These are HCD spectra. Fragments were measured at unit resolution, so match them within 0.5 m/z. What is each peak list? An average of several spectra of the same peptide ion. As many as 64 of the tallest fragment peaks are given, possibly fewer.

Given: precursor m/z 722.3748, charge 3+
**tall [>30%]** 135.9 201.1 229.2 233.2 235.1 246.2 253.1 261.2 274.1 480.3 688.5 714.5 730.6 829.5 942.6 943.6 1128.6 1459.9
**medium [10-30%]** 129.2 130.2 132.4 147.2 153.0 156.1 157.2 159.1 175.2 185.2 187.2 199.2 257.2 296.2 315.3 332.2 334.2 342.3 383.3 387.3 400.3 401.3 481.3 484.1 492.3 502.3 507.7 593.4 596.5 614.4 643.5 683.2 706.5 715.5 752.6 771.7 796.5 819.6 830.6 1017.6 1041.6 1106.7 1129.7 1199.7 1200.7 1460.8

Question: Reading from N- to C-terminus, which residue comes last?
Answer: It is lysine (K).

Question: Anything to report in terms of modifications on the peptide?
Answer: Yes. Modification(s): carbamidomethylation on C2.

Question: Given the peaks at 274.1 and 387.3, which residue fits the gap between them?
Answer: Peak-to-peak difference 113.2; matches leucine or isoleucine (L/I), residue mass 113.1.

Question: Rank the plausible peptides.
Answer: LC[+57.0215]LFATPYASVLDAYPHVK
Reliability: high, 99%

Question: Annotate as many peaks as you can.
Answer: 147.2 y1, 246.2 y2, 383.3 y3, 480.3 y4, 643.5 y5, 714.5 y6, 829.5 y7, 942.6 y8, 1041.6 y9, 1128.6 y10, 1199.7 y11, 1459.9 y13, 730.6 y13^2+, 274.1 b2, 387.3 b3, 706.5 b6, 229.2 y2-NH3, 1017.6 y18-H2O^2+, 688.5 b6-H2O, 135.9 Imm-Y, 481.3 y4 13C, 715.5 y6 13C, 830.6 y7 13C, 943.6 y8 13C, 1129.7 y10 13C, 1200.7 y11 13C, 1460.8 y13 13C

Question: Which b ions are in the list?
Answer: b2, b3 and b6.

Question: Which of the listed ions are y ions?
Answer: y1, y2, y3, y4, y5, y6, y7, y8, y9, y10, y11 and y13.

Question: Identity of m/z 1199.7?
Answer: Assignment for m/z 1199.7: y11, i.e. the last 11 residues (ASVLDAYPHVK), charge 1+.